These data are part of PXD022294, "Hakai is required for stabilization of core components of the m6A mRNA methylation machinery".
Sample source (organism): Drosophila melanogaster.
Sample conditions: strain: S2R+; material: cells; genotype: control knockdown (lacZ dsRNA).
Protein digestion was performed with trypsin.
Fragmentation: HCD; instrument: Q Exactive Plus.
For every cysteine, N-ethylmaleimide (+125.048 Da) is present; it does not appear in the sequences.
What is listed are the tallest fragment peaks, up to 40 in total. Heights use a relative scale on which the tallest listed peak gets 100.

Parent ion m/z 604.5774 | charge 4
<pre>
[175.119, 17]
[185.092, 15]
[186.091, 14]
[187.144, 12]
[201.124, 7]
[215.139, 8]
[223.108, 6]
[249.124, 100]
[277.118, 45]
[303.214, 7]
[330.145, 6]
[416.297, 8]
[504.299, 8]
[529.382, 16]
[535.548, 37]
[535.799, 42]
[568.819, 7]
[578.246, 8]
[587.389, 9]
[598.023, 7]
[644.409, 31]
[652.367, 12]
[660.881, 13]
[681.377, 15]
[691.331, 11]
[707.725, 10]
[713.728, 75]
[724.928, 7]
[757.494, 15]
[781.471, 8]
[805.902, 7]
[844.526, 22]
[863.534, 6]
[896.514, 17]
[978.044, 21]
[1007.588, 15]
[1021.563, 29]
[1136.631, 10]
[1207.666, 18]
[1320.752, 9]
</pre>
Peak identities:
- 175.12: y1 +R
- 303.21: y2 +K
- 416.30: y3 +I
- 529.38: y4 +L
- 644.41: y5 +D
- 757.49: y6 +I
- 844.53: y7 +S
- 1007.59: y8 +Y
- 504.30: y8^2
- 1136.63: y9 +E
- 568.82: y9^2
- 1207.67: y10 +A
- 1320.75: y11 +L
- 660.88: y11^2
- 724.93: y12^2 +K
- 781.47: y13^2 +L
- 896.51: y15^2 +TE
- 978.04: y16^2 +Y
- 652.37: y16^3
- 1021.56: y17^2 +S
- 681.38: y17^3
- 713.73: y18^3 +P
- 535.55: y18^4
- 277.12: b2 +FE
- 249.12: a2
- 185.09: int. PS
- 201.12: int. SI
- 578.25: int. PSYTE
- 691.33: int. PSYTEL
- 535.80: y18^4+i
Possible identities:
1. FEPSYTELKLAEYSIDLIKR, high, 99%
Modified residues: none; Molecular formula: C112H175N25O34; Mass error: +3.0 ppm; Backbone bonds with an ion: 17 of 19; Observed mass: 2414.280 Da; Order taken from the database: F1-E2, T6-E7